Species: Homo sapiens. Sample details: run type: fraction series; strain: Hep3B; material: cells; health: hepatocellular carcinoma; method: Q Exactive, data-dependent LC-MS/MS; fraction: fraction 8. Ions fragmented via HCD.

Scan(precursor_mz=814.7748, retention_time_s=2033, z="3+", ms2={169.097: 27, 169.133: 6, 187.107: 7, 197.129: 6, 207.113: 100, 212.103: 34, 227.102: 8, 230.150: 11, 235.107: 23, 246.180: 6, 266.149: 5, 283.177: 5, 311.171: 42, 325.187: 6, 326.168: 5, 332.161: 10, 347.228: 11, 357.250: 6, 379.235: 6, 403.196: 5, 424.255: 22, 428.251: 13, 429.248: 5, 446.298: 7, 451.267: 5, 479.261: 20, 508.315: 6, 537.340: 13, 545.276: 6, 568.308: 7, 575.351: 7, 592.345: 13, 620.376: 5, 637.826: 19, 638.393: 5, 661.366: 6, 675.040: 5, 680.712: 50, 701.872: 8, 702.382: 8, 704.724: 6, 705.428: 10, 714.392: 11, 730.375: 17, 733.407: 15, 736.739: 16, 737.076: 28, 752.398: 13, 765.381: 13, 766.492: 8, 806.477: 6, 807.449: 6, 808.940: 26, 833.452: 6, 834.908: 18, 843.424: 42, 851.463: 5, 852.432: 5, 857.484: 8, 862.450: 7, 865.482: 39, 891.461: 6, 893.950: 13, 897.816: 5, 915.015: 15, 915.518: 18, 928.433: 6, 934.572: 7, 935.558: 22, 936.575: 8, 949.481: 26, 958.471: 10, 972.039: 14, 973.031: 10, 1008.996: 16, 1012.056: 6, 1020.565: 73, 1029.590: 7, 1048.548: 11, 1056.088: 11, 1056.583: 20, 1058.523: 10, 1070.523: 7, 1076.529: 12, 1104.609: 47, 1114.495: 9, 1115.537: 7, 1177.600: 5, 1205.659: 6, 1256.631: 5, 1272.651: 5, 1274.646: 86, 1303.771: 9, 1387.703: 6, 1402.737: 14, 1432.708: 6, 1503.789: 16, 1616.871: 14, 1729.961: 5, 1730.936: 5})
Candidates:
  SFPAPNVILTKPEVSEGTEVTVK	near certain, 99%
Mods: none | Formula: C110H180N26O36 | Theoretical neutral mass: 2441.3054 Da | Error: -1.1 ppm | Bonds covered: 18 of 22 | Taxon: Homo sapiens | Order not shown by the fragments: S1-F2, G17-E19, V22-K23
Assigned peaks: 246.180 y2 | 347.228 y3 | 446.298 y4 | 733.407 y7 | 862.450 y8 | 949.481 y9 | 1048.548 y10 | 1177.600 y11 | 1274.646 y12 | 637.826 y12^2+ | 1402.737 y13 | 701.872 y13^2+ | 1503.789 y14 | 752.398 y14^2+ | 1616.871 y15 | 808.940 y15^2+ | 1729.961 y16 | 865.482 y16^2+ | 915.015 y17^2+ | 972.039 y18^2+ | 1020.565 y19^2+ | 1056.088 y20^2+ | 1104.609 y21^2+ | 736.739 y21^3+ | 235.107 b2 | 332.161 b3 | 403.196 b4 | 1256.631 y12-H2O | 1012.056 y19-NH3^2+ | 207.113 a2 | 169.097 int(PA) | 187.107 int(VS) | 212.103 int(PN) | 227.102 int(PE) | 230.150 int(TK) | 266.149 int(PAP) | 311.171 int(PNV) | 326.168 int(PEV) | 424.255 int(PNVI) | 479.261 int(PAPNV) | 537.340 int(PNVIL) | 592.345 int(PAPNVI) | 737.076 y21^3+ M+1 | 915.518 y17^2+ M+1 | 1056.583 y20^2+ M+1